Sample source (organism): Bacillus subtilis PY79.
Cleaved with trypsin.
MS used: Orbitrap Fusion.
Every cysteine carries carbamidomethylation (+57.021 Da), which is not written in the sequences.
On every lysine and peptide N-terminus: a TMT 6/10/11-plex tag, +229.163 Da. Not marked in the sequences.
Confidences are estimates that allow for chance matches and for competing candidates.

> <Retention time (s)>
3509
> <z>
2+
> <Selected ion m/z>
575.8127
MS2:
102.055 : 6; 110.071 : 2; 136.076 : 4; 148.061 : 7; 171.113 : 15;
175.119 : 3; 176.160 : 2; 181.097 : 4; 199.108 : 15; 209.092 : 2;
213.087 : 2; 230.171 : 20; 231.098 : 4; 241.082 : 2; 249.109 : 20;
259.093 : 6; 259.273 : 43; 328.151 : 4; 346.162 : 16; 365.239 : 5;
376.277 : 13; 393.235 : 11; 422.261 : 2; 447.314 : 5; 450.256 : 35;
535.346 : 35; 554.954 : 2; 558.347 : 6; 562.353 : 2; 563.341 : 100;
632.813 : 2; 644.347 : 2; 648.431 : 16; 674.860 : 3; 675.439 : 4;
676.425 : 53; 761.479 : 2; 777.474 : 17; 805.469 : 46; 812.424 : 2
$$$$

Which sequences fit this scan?
YGLIEPTE (high, 99%)

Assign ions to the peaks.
[(563.341, "b3"), (676.425, "b4"), (805.469, "b5"), (450.256, "b2"), (535.346, "a3"), (249.109, "y2"), (230.171, "cleaved tag"), (777.474, "a5"), (346.162, "y3"), (648.431, "a4"), (199.108, "internal PT"), (171.113, "internal GL"), (393.235, "b1"), (148.061, "y1"), (102.055, "E immonium"), (365.239, "a1"), (231.098, "y2-H2O"), (136.076, "Y immonium"), (181.097, "internal PT-H2O"), (328.151, "y3-H2O"), (422.261, "a2")]

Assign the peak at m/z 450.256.
Ion: b2. m/z: 450.256. Corresponds to the first 2 residues (YG), charge 1+.

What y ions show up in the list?
y1, y2 and y3.

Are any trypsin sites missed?
There are none.